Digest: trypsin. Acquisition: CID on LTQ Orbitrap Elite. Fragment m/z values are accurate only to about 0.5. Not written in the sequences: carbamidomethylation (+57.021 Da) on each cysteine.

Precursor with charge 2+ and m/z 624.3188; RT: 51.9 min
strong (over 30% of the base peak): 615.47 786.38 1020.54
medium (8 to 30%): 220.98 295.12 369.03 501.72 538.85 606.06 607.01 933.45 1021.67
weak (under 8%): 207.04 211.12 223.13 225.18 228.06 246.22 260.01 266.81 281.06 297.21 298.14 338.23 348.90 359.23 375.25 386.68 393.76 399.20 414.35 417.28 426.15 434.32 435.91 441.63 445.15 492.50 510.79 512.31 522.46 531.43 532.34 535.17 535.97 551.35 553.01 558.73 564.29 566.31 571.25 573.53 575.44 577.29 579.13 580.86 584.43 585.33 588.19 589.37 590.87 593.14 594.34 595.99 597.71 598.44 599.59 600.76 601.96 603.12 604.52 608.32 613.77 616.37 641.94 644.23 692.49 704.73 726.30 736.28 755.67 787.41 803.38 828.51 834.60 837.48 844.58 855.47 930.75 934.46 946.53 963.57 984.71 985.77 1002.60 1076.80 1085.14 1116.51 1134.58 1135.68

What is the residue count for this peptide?
Residues: 10.

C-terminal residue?
The residue is lysine (K).

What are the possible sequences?
INSFYTFEVK (99%)

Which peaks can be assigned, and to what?
- b2-NH3, 211.12
- y2, 246.22
- b3-NH3, 298.14
- y3, 375.25
- a4, 434.32
- b4-NH3, 445.15
- y8-H2O(2+), 501.72
- b5-NH3, 608.32
- precursor-H2O(2+), 615.47
- b6, 726.30
- y6, 786.38
- y6 iso1, 787.41
- b7-H2O, 855.47
- y7, 933.45
- y7 iso1, 934.46
- y8, 1020.54
- y8 iso1, 1021.67
- y9, 1134.58

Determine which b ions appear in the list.
b6.

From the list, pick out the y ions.
y2, y3, y6, y7, y8 and y9.

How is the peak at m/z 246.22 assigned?
m/z 246.22 represents y2, namely the last 2 residues (VK), charge 1+.

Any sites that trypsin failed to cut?
No missed sites.